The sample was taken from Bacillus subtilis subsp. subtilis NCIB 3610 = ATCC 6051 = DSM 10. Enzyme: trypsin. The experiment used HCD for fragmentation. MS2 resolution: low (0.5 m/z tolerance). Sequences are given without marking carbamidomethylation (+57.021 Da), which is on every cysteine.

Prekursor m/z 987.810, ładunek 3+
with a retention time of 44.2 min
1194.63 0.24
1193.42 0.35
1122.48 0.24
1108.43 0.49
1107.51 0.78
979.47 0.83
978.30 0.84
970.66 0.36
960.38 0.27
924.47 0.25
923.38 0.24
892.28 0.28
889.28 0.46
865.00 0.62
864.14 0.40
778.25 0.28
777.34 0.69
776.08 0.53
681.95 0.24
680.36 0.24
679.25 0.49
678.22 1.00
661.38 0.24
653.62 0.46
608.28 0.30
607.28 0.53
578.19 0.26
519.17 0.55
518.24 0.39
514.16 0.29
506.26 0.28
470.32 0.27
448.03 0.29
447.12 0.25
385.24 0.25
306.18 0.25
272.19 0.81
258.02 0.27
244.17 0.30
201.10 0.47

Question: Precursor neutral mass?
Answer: 2960.408 Da, found by subtracting 1.00728 from the m/z and multiplying the difference by 3.

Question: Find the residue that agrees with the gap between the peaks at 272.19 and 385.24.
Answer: Difference 113.05, in line with leucine or isoleucine (L/I) (residue mass 113.08).

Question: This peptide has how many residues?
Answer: It has 27 residues.

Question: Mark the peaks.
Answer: b2 201.10, a3 244.17, b3 272.19, y2 306.18, b4 385.24, y4 506.26, y5 607.28, y6-17 661.38, y6 678.22, y6 isotope 679.25, y13^2 681.95, y7 777.34, y7 isotope 778.25, y8 864.14, y9-18 960.38, y9 978.30, y10 1107.51, y10 isotope 1108.43, b10 1122.48, b11 1193.42

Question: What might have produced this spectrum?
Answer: SLAICPHTELANEYGPTENSVATTVMR
Estimated probability: 99%
Next best: none close

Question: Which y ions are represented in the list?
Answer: y2, y4, y5, y6, y7, y8, y9, y10 and y13.

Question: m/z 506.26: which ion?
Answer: m/z 506.26 is assigned as y4, that is, the last 4 residues (TVMR), charge 1+.

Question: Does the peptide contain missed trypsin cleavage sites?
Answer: No missed cleavages.

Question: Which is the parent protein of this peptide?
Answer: Plipastatin synthase subunit D (ppsD, P94459), residues 2808 to 2834.